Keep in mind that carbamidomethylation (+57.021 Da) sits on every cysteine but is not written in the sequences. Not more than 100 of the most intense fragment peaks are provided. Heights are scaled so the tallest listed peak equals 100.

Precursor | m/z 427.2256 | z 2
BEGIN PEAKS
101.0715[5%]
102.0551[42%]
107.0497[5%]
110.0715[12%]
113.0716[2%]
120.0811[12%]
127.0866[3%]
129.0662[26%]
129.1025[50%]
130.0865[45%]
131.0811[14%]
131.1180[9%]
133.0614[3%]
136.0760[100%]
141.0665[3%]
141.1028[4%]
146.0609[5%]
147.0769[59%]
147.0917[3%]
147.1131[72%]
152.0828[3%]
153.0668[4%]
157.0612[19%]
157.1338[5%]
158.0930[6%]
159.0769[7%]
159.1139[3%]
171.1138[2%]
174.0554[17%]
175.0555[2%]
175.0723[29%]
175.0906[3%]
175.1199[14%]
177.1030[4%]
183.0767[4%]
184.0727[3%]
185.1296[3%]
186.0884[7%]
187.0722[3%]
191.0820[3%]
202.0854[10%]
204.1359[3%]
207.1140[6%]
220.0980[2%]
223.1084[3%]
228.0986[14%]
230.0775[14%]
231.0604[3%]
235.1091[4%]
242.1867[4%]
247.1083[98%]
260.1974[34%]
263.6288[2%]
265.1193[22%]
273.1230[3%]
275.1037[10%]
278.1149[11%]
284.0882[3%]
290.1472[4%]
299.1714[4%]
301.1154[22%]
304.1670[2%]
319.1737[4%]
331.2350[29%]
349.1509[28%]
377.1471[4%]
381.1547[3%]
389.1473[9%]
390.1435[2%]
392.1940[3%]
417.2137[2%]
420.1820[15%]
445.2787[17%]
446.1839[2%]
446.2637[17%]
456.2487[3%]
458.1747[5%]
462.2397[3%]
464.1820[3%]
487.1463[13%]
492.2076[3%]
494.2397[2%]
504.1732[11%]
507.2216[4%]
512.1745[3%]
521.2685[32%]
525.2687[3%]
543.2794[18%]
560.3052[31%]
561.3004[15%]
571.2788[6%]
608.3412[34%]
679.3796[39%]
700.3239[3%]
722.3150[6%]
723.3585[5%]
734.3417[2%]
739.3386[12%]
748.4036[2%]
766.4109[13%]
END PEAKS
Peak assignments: y1+ 147.1131 | y2+ 260.1974 | y3+ 331.2350 | y4+ 445.2787 | y5+ 608.3412 | y6+ 679.3796 | y7+ 766.4109 | b2+ 175.0723 | y1-H2O+ 129.1025 | y1-NH3+ 130.0865 | y2-H2O+ 242.1867 | y7-H2O+ 748.4036 | b2-H2O+ 157.0612 | b3-H2O+ 228.0986 | a2+ 147.0769 | int NAL 299.1714 | int AYN 349.1509 | int YNAL 462.2397 | imm. Y 136.0760
Candidates:
1. SSAYNALK	confident
Modifications: none
Molecular formula: C37H60N10O13
Calculated monoisotopic mass: 852.4341 Da
Precursor mass error: +2.9 ppm
Cleavages seen: 7 of 7
Taxon: Bombyx mori

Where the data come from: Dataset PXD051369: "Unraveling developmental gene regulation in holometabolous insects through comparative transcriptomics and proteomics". The sample was prepared from Bombyx mori. enzyme=trypsin. Peptides were fragmented with HCD and the spectra were recorded on Orbitrap Exploris 480.